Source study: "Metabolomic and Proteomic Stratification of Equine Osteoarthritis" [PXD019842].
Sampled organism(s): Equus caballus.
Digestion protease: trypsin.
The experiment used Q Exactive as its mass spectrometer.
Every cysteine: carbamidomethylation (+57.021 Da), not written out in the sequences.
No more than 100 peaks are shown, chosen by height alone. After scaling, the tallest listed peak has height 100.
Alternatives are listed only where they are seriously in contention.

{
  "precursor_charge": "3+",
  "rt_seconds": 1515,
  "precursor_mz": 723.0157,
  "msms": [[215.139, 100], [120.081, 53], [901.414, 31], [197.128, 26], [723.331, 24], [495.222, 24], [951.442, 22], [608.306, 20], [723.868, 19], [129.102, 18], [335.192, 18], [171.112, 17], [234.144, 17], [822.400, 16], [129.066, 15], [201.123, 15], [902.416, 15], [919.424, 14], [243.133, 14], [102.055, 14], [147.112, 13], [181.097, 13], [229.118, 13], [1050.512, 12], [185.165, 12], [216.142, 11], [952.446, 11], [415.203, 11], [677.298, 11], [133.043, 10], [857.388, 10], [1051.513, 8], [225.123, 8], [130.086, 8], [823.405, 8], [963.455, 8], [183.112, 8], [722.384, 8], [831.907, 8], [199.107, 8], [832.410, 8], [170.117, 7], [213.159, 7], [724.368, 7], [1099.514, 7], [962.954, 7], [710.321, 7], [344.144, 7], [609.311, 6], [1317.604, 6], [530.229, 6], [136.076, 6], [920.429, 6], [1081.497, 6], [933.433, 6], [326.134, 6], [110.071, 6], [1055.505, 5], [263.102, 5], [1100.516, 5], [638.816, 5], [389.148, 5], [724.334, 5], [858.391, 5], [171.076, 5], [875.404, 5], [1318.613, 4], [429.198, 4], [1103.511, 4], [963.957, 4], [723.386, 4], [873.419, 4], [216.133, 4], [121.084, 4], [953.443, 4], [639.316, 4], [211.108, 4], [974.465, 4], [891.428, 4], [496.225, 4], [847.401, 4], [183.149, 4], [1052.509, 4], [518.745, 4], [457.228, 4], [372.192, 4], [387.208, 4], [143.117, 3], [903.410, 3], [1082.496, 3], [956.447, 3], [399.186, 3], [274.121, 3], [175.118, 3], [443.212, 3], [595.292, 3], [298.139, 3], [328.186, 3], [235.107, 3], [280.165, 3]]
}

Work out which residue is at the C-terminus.
K (lysine).

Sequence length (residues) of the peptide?
Length: 19 residues.

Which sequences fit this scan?
EIFDSRGNPTVEVDLCTSK
Confidence in the match: 99%

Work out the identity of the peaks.
102.06 a1; 120.08 immonium F; 121.08 immonium F M+1; 129.10 y1-H2O; 130.09 y1-NH3; 133.04 immonium C(cam); 147.11 y1; 171.11 int. PT-CO; 181.10 int. PT-H2O; 183.11 int. TV-H2O; 199.11 int. PT; 201.12 int. TV; 211.11 int. VE-H2O; 215.14 a2; 216.13 y2-H2O; 216.14 a2 M+1; 225.12 b2-H2O; 229.12 int. VE; 234.14 y2; 235.11 int. FD-CO; 243.13 b2; 263.10 int. FD; 274.12 int. LC; 326.13 int. EVD-H2O; 328.19 int. VEV; 335.19 y3; 344.14 int. EVD; 372.19 b3-H2O; 389.15 int. DLC; 415.20 int. SRGN; 443.21 int. VEVD; 457.23 int. EVDL; 495.22 y4; 496.23 y4 M+1; 608.31 y5; 609.31 y5 M+1; 822.40 y7; 823.41 y7 M+1; 831.91 y15^2+; 832.41 y15^2+ M+1; 891.43 a8; 901.41 b8-H2O; 902.42 b8-H2O M+1; 919.42 b8; 920.43 b8 M+1; 933.43 y8-H2O; 951.44 y8; 952.45 y8 M+1; 953.44 y8 M+2; 962.95 y17^2+; 963.46 y17^2+ M+1; 963.96 y17^2+ M+2; 1050.51 y9; 1051.51 y9 M+1; 1052.51 y9 M+2; 1099.51 b10-H2O; 1100.52 b10-H2O M+1

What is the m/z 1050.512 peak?
What appears at m/z 1050.512 is y9, namely the last 9 residues (VEVDLCTSK), charge 1+.

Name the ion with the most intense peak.
Peak at m/z 215.139, assigned a2: the first 2 residues (EI), charge 1+, minus CO.

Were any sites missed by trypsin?
n = 1; after R6.

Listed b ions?
b2 and b8.